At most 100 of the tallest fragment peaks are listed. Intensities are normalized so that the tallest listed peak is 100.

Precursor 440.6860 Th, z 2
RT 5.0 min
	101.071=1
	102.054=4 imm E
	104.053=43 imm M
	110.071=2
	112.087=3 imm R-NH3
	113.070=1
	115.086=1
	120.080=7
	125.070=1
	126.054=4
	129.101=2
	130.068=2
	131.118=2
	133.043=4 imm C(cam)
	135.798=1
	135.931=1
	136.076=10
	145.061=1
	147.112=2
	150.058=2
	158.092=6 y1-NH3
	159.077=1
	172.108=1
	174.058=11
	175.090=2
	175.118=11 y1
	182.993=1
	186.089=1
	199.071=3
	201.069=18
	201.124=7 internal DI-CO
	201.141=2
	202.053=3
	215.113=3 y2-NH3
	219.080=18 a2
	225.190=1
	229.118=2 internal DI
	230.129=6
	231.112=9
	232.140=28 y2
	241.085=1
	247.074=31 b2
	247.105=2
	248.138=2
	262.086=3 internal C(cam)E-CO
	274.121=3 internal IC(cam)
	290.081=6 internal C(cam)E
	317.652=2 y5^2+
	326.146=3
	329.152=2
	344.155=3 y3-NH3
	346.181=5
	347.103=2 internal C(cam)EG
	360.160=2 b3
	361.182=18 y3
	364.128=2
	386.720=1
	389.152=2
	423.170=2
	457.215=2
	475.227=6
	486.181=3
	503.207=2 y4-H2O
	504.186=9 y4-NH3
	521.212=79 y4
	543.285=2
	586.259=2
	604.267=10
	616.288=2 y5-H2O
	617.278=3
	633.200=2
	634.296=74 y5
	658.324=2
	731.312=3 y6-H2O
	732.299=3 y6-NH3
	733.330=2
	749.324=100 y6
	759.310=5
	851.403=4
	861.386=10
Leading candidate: MDIC(cam)EGR 99%
Precursor error: -0.5 ppm
Bond coverage: 6 of 6
Neutral mass: 879.357 Da
Stretches of unproven order: none

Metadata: The proteins had been digested by trypsin. Instrument = Orbitrap Fusion Lumos.